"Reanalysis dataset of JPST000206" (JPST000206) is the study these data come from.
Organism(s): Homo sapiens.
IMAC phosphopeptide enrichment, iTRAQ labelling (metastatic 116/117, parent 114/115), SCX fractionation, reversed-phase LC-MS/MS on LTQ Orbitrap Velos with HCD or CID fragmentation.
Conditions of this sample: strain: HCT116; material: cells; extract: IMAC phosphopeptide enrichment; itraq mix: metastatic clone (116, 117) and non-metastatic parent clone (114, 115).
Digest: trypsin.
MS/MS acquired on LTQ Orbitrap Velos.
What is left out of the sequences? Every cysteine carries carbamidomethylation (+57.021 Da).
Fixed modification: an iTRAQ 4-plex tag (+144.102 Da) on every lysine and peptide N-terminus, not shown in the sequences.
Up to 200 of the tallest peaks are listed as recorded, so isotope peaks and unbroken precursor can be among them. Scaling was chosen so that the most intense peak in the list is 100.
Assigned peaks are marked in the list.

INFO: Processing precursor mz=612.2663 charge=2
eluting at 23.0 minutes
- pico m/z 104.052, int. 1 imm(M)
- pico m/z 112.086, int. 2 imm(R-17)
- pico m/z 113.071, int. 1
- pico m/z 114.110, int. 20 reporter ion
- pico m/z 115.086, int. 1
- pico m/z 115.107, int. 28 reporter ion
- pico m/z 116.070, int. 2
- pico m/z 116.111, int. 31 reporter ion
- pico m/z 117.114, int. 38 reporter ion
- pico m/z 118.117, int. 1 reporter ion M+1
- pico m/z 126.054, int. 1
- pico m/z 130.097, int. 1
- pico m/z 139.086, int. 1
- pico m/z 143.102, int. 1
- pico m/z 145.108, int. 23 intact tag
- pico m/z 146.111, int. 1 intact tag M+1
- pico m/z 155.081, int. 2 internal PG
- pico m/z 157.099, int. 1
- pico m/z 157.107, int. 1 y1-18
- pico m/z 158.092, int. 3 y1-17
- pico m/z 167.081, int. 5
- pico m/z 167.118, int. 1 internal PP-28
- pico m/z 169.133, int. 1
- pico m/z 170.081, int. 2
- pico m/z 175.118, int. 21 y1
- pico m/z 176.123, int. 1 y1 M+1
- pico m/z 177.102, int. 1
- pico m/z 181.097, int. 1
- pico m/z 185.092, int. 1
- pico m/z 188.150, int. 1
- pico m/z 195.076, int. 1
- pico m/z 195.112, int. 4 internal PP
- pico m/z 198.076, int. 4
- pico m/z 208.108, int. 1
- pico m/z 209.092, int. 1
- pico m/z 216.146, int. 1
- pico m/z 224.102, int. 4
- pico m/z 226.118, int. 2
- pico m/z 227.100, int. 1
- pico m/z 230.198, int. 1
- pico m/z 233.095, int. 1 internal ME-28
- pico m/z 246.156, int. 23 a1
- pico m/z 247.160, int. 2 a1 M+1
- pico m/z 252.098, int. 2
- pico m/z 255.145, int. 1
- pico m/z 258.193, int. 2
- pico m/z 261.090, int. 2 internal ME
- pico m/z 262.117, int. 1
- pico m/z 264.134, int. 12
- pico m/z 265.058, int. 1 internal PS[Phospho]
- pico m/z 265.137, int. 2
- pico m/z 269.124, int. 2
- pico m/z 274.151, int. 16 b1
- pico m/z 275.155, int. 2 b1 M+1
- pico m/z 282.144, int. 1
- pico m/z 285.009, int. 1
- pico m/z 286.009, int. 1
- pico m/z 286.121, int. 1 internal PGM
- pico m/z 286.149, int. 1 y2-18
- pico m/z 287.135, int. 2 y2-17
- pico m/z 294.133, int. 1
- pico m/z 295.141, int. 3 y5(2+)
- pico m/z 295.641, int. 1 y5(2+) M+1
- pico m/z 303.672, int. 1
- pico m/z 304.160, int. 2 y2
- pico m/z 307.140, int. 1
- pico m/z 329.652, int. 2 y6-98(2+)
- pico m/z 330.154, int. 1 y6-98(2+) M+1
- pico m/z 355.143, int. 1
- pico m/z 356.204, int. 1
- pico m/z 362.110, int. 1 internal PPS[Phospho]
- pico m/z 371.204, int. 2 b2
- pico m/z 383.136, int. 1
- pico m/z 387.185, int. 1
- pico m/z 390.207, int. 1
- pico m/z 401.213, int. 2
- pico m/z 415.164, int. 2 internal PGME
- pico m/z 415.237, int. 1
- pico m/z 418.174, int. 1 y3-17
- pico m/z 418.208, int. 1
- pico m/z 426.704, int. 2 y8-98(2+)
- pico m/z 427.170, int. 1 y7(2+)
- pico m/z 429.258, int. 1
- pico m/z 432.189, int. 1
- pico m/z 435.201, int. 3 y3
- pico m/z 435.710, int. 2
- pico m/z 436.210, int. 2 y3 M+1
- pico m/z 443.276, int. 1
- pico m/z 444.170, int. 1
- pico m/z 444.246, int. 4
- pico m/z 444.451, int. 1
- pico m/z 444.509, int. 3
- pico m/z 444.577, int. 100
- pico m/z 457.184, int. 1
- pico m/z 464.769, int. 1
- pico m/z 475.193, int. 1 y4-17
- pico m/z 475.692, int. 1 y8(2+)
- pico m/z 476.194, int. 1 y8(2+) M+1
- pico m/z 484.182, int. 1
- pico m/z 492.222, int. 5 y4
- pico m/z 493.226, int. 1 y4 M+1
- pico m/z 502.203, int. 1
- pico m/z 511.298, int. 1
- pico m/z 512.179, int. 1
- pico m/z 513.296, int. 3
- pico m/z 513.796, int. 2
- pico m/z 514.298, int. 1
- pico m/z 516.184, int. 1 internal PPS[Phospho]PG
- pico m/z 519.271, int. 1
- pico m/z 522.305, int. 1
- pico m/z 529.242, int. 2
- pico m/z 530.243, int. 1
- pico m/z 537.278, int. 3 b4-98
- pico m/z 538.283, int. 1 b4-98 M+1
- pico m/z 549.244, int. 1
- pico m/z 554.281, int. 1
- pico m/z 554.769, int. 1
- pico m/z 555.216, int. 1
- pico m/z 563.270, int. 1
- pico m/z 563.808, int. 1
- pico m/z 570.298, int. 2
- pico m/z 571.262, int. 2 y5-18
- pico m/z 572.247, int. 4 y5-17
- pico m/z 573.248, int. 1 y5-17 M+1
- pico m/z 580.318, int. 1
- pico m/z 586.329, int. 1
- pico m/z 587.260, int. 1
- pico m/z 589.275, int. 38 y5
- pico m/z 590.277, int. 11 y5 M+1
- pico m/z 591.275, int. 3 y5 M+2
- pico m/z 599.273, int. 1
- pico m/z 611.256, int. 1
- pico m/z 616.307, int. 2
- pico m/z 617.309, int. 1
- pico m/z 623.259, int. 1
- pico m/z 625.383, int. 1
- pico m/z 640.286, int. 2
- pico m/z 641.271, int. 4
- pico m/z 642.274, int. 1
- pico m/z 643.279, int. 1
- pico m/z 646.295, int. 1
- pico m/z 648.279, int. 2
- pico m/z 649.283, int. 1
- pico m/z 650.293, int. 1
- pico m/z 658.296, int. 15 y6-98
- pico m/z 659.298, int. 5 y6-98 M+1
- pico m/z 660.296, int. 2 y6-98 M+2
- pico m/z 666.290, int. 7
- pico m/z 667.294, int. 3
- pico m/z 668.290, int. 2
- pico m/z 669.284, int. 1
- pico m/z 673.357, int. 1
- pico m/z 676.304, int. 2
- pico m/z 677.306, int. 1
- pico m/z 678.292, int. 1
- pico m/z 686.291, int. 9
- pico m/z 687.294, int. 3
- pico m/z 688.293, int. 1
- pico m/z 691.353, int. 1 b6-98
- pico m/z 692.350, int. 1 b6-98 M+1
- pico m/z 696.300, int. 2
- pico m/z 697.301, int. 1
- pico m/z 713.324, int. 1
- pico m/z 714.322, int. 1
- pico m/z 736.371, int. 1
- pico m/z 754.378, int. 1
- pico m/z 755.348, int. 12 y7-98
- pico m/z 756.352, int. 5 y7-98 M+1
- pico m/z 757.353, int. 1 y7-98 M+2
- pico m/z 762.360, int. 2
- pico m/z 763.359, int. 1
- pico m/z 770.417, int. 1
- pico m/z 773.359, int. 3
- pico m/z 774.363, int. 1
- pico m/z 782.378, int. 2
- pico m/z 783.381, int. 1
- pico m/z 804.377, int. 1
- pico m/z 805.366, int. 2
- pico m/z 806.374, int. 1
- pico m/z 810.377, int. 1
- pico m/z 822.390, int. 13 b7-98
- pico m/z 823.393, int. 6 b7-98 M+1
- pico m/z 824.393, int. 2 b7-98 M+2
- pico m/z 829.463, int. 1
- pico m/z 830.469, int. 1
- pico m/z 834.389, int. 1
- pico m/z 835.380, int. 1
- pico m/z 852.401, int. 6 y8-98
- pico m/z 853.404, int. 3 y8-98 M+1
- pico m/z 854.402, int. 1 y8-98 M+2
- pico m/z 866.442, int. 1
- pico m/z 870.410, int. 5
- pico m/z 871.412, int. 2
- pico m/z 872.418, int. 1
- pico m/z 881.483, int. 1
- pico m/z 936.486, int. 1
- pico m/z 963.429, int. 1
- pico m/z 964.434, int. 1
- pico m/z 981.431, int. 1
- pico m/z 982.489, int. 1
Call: EPPS[Phospho]PGMER (0.99)
Calculated mass: 1222.5175 Da | Precursor mass error: +0.4 ppm | Share of listed intensity explained: 58% | Bonds covered: 7 of 8 | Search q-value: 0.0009 | Organism: Homo sapiens